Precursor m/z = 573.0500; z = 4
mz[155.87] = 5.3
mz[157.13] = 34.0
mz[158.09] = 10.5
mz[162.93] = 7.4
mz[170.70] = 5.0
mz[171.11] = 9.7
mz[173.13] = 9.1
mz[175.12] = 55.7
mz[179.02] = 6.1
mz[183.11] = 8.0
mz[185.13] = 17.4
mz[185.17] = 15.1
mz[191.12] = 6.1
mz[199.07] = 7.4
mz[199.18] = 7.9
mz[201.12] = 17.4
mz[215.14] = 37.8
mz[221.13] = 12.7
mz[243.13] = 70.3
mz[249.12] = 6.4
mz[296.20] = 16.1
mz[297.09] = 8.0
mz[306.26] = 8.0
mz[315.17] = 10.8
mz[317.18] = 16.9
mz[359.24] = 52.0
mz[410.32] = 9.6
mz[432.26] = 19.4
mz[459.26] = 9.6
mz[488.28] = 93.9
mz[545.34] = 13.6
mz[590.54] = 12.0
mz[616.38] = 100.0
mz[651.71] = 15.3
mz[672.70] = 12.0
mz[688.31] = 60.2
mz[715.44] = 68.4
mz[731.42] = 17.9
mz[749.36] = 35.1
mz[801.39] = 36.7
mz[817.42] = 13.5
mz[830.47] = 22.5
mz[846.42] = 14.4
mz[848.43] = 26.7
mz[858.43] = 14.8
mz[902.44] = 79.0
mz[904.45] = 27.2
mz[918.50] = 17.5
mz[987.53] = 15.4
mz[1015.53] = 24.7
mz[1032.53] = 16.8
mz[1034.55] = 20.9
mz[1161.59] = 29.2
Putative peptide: LGLMRDDTIIEDSDVKEAIR - 99%
PTMs: none; Calculated mass: 2288.1682 Da; Bond coverage: 12 of 19; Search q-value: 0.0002
Assignments: y5 at 616.38; y4 at 488.28; b8 at 902.44; int IE at 243.13; y6 at 715.44; y1 at 175.12; y3 at 359.24; int TI at 215.14; b7 at 801.39; int AI-CO at 157.13; b9 at 1015.53; y7 at 830.47; int AI at 185.13; y9 at 1032.53; a9 at 987.53; y1-NH3 at 158.09; b2 at 171.11; y8 2+ at 459.26

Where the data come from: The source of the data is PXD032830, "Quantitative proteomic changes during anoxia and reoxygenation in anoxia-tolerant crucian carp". The sample: organism: Carassius carassius. Digestion enzyme: trypsin. Instrument of acquisition: Q Exactive.